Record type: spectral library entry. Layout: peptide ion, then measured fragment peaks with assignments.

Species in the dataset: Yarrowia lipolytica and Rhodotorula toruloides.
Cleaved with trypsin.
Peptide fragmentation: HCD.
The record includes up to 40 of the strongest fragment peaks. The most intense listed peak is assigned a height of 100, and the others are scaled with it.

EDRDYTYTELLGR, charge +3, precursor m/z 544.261
120.08 4
136.07 21 imm(Y)
185.16 9
187.14 14
199.18 12
205.12 8
213.16 23
215.14 10
227.17 49
232.14 8 y2
244.16 4
295.24 4
318.20 17
326.24 12
340.26 100
345.22 13 y3
411.33 29
436.75 11
437.25 46
439.33 59
458.31 15 y4
532.26 6
538.26 10 p-H2O^3
563.32 4
563.82 6
587.35 17 y5
644.85 9
645.36 13
673.81 3
688.40 19 y6
694.89 5
723.34 3
762.31 7 b6-H2O
776.44 6
780.31 12 b6
851.46 6 y7
872.49 6
873.49 19
943.38 9 b7
1173.47 5 b9
P(correct): 0.99

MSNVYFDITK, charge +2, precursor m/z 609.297
146.06 5
147.11 4 y1
175.12 6
185.17 49
186.09 4
186.12 6
191.09 9 a2
213.16 25
219.08 9 b2
248.16 6 y2
270.18 4
274.19 6
315.11 5 b3-H2O
333.12 13 b3
361.25 4 y3
373.26 6
404.20 9 a4
426.17 6 internal YFD
432.19 6 b4
465.25 4
474.25 6
476.27 6 y4
486.34 5
494.25 5
559.31 9
599.83 4
617.38 6
623.34 16 y5
704.41 17
786.41 55 y6
819.44 44
885.47 16 y7
947.50 9
987.49 7
999.52 23 y8
1004.52 100
1069.52 4 y9-NH3
1086.55 24 y9
1097.52 5
1117.61 6
P(correct): 0.99

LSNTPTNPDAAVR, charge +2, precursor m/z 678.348
110.07 18
175.12 5 y1
188.10 3 internal NT-CO
201.12 4 b2
216.10 6 internal NT
239.11 18
303.13 4 internal SNT
315.17 4 b3
371.19 5
388.22 3 a4
398.20 5 b4-H2O
416.21 10 b4
416.26 5 y4
470.75 20 y9^2
475.26 10
512.27 6 y10-H2O^2
521.27 6 y10^2
569.29 10 y11-H2O^2
569.78 3 y11-NH3^2
590.29 3
612.80 4 y12-H2O^2
628.34 24 y6
646.82 3
660.33 5
661.29 4
668.84 55
703.37 4
742.39 7 y7
802.44 7
843.43 7 y8
880.42 4
917.47 6
940.49 100 y9
988.51 10
1041.53 9 y10
1099.54 3
1116.56 20
1155.58 4 y11
1217.61 15
1227.60 5
P(correct): 0.99

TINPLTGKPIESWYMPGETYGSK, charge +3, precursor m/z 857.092
129.10 5 y1-H2O
130.00 5
136.07 11 imm(Y)
159.09 15 imm(W)
178.31 20
178.33 8
183.15 6
187.14 56 a2
212.10 5 internal NP
215.14 20 b2
242.15 9
255.05 5
298.81 5
325.19 6 internal INP
329.18 22 b3
329.35 5
419.70 27 y8^2
485.22 10 y9^2
497.31 9 internal PLTGK
545.88 6
555.28 7
612.32 7
711.34 6
741.34 8 y7
812.38 10
838.39 100 y8
913.41 6
965.45 12 y17^2
969.43 32 y9
1015.98 18 y18^2
1072.52 6 y19^2
1100.49 10
1121.05 77 y20^2
1132.49 37 y10
1155.53 7
1156.02 12
1178.07 35 y21^2
1223.65 8
1403.68 8
1744.78 20 y15
P(correct): 0.99